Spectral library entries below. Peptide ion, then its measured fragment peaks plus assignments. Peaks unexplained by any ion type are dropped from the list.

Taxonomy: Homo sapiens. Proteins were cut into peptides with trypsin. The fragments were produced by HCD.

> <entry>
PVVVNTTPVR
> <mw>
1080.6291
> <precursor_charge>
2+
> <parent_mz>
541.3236
"m/e","Relative intensity","ion"
"112.0875","3","Imm-R-NH3"
"169.1339","69","a2"
"171.1495","5","internal-VV-CO"
"175.1192","10","y1"
"197.1289","78","b2"
"199.1446","3","internal-VV"
"296.1970","40","b3"
"354.2139","2","y3-NH3"
"367.2705","6","a4"
"371.2402","7","y3"
"395.2658","8","b4"
"472.2882","7","y4"
"532.3177","3","parent-H2O^2+"
"532.8080","4","parent-NH3^2+"
"573.3364","15","y5"
"687.3796","49","y6"
"786.4485","72","y7"
"868.4919","3","y8-NH3"
"885.5171","100","y8"
"984.5861","17","y9"
How sure: 99%

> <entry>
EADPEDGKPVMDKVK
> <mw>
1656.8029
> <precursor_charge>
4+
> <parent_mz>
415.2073
"m/e","Relative intensity","ion"
"102.0552","21","a1"
"104.0530","10","Imm-M"
"129.1022","100","y1-H2O"
"130.0863","14","y1-NH3"
"147.1128","19","y1"
"173.0922","12","a2"
"183.0764","55","b2-H2O"
"246.1810","10","y2"
"298.1032","18","b3-H2O"
"336.4307","12","y12^4+"
"342.1292","19","internal-DPE"
"374.2762","11","y3"
"408.7354","31","y7^2+"
"448.2390","96","y12^3+"
"489.3030","20","y4"
"501.2960","9","y9^2+"
"527.2486","12","internal-PEDGK"
"558.8070","20","y10^2+"
"571.2931","9","internal-PVMDK"
"614.3231","19","y11-H2O^2+"
"620.3436","35","y5"
"623.3318","27","y11^2+"
"670.3605","8","internal-PVMDKV"
"671.8549","10","y12^2+"
"719.4131","15","y6"
"816.4637","50","y7"
How sure: 99%